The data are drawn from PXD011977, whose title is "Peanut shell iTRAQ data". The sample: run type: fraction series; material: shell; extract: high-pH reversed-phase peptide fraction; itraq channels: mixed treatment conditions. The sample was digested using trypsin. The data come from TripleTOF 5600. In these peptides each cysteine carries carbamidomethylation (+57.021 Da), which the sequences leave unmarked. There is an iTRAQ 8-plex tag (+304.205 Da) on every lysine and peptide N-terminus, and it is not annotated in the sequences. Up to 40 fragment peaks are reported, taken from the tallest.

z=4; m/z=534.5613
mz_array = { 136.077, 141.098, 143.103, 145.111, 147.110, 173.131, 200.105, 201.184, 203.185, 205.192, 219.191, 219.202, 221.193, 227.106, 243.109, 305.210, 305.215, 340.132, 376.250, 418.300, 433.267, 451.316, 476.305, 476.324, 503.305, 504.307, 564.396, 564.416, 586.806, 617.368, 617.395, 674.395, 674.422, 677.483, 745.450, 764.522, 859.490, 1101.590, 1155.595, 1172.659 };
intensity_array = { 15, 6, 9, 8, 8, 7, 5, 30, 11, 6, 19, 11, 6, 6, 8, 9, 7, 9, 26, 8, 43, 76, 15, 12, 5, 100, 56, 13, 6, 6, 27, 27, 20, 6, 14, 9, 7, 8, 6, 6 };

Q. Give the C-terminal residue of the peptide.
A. K = lysine.

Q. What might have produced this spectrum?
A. AGAIGANNQAAQSILK
Certainty: high, 99%

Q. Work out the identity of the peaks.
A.
* 504.307 = b3
* 451.316 = y1
* 564.396 = y2
* 433.267 = b2
* 617.395 = b4
* 376.250 = b1
* 674.422 = b5
* 476.305 = a3
* 745.450 = b6
* 764.522 = y4
* 305.210 = tag ion
* 243.109 = internal NQ
* 1101.590 = b9
* 859.490 = b7
* 677.483 = y3
* 1155.595 = b10-NH3

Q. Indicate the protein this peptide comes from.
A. Proteasome alpha-type subunits domain-containing protein (Ahy_B02g061349, A0A445AKS9), residues 242 to 257.